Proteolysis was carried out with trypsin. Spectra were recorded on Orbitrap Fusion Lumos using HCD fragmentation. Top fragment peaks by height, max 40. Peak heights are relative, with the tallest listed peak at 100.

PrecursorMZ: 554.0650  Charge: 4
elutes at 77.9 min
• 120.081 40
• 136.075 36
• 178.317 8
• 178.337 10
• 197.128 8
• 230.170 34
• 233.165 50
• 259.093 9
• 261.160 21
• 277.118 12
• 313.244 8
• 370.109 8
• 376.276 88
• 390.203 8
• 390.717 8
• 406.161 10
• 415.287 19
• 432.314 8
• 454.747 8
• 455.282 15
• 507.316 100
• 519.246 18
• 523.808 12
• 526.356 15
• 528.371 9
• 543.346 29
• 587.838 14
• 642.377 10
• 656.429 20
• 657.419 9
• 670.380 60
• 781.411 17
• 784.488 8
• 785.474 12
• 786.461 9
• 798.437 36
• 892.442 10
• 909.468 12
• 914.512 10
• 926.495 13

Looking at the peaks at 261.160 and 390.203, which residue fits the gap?
The gap comes to 129.043. The residue that fits is glutamate (E), residue mass 129.043.

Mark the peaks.
376.276: y1, 507.316: y2, 670.380: y3, 798.437: y4, 926.495: y5, 261.160: b2, 390.203: b3, 519.246: b4, 523.808: b7++, 587.838: b8++, 781.411: y4-NH3, 909.468: y5-NH3, 233.165: a2, 259.093: EE internal, 277.118: FE internal, 406.161: FEE internal, 415.287: GK[TMT6plex] internal, 528.371: LGK[TMT6plex] internal, 543.346: GK[TMT6plex]Q internal, 656.429: LGK[TMT6plex]Q internal, 120.081: F immonium, 136.075: Y immonium, 230.170: cleaved tag

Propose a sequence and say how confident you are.
LFEELGK[TMT6plex]QIQQYMK[TMT6plex]
Estimated probability: 0.99

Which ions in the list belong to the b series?
b2, b3, b4, b7 and b8.

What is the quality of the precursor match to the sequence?
Calculated m/z 554.0656 implies an error of -1.0 ppm.

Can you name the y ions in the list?
y1, y2, y3, y4 and y5.

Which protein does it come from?
Heat shock 70 kDa protein 4 (HSPA4, P34932), residues 698 to 711.